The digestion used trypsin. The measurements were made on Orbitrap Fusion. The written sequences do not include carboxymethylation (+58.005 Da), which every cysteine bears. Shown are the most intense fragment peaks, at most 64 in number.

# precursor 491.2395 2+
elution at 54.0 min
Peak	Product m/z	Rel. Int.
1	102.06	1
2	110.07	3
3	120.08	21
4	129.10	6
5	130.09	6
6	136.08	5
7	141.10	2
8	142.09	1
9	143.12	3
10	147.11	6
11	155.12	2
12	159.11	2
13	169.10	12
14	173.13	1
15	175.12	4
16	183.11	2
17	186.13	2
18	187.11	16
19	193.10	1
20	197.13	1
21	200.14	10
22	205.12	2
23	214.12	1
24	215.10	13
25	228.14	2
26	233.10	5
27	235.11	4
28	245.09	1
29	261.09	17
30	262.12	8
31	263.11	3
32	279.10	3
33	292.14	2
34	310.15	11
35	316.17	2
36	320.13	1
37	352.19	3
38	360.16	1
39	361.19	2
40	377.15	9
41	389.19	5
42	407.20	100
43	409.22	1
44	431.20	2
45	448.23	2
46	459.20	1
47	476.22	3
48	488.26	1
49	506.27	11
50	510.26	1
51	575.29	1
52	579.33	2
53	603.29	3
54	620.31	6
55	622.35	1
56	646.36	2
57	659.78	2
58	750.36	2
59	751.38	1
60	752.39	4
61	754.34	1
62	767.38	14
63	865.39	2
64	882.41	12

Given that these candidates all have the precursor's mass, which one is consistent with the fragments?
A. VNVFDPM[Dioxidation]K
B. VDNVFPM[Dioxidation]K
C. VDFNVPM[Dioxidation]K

Option C, VDFNVPM[Dioxidation]K. Matches (b and y ions) = 6 for A, 7 for B and 10 for C.

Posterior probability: 0.90
Labelled peaks: 147.11 y1, 310.15 y2, 407.20 y3, 506.27 y4, 620.31 y5, 767.38 y6, 882.41 y7, 215.10 b2, 476.22 b4, 575.29 b5, 129.10 y1-18, 130.09 y1-17, 292.14 y2-18, 389.19 y3-18, 488.26 y4-18, 603.29 y5-17, 750.36 y6-17, 459.20 b4-17, 187.11 a2, 448.23 a4, 186.13 internal NV-28, 197.13 internal VP, 214.12 internal NV, 233.10 internal PM[Dioxidation]-28, 235.11 internal DF-28, 261.09 internal PM[Dioxidation], 262.12 internal FN, 263.11 internal DF, 360.16 internal VPM[Dioxidation], 361.19 internal FNV, 377.15 internal DFN, 120.08 F immonium